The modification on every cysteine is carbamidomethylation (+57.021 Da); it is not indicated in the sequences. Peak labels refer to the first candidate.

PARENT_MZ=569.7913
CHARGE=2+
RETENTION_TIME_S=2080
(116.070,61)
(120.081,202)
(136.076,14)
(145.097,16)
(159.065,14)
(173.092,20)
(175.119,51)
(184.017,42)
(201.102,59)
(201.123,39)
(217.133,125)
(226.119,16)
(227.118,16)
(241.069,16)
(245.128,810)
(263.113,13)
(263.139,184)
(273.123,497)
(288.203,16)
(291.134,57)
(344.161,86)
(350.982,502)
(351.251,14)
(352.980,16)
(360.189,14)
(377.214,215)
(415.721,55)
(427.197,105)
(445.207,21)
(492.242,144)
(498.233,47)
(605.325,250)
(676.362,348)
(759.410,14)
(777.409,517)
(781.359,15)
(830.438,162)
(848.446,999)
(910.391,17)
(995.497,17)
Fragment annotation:
ion	m/z
y1 +R	175.12
y3 +TT	377.21
y4 +D	492.24
y5 +L	605.33
y6 +A	676.36
y7 +T	777.41
y8 +A	848.45
b2 +(ac)-TF	291.13
y3-17	360.19
y8-18	830.44
y8-18^2+	415.72
b2-18	273.12
b3-18	344.16
b4-18	445.21
a1	116.07
a2	263.14
internal AT-28	145.10
internal AT	173.09
imm F	120.08
Best hit: (ac)-TFATALDTTR
Probability correct: 99%
Molecular formula: C49H79N13O18
Mass error: +1.3 ppm
Explained intensity: 67%
Bond coverage: 7 of 9
Protein: HAUS augmin-like complex subunit 8 (HAUS8, Q9BT25)
Position in protein: 235-244
Organism: Homo sapiens
Observed mass: 1137.568 Da
Order not shown by the fragments: T1-F2

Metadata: organism=Homo sapiens. Digestion was done with trypsin. Method used for fragmentation: HCD.